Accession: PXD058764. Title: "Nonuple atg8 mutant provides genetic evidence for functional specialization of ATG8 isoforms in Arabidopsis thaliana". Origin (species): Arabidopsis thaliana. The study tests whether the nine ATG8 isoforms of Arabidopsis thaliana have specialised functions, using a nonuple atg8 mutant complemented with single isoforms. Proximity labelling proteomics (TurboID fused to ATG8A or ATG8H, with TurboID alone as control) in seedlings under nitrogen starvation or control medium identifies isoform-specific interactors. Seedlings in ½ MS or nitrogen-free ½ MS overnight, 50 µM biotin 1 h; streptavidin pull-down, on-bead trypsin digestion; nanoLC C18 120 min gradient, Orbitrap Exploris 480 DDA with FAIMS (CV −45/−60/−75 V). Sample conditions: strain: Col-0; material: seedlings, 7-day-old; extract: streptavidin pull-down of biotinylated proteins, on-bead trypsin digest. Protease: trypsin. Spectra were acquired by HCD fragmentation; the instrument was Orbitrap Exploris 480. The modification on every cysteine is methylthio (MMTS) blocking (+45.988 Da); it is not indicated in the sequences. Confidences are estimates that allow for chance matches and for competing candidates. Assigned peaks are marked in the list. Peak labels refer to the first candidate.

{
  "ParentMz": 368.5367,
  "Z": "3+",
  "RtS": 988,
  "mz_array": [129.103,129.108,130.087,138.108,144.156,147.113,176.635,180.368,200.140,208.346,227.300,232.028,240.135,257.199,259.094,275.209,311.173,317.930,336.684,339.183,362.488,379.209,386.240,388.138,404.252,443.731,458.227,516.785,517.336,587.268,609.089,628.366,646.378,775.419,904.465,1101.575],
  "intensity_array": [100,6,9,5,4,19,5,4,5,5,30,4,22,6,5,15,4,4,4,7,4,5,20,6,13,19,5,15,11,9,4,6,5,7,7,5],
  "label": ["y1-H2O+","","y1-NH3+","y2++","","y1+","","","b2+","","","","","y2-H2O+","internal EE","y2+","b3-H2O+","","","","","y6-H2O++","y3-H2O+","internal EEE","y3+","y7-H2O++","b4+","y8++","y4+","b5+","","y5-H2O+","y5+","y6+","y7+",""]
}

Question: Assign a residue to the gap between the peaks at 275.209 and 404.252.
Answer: The two peaks differ by 129.043; this matches glutamate (E), residue mass 129.043.

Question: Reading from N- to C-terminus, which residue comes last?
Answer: K = lysine.

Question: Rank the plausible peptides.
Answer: AKEEEIEKK
How sure: 99%

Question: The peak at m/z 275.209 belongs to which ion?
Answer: Ion y2+ is the peak at m/z 275.209: the last 2 residues (KK), charge 1+.

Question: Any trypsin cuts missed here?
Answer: 2 (after K2 and K8).

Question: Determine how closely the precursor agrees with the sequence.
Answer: Compared with the calculated m/z (368.5363), the error amounts to +1.1 ppm.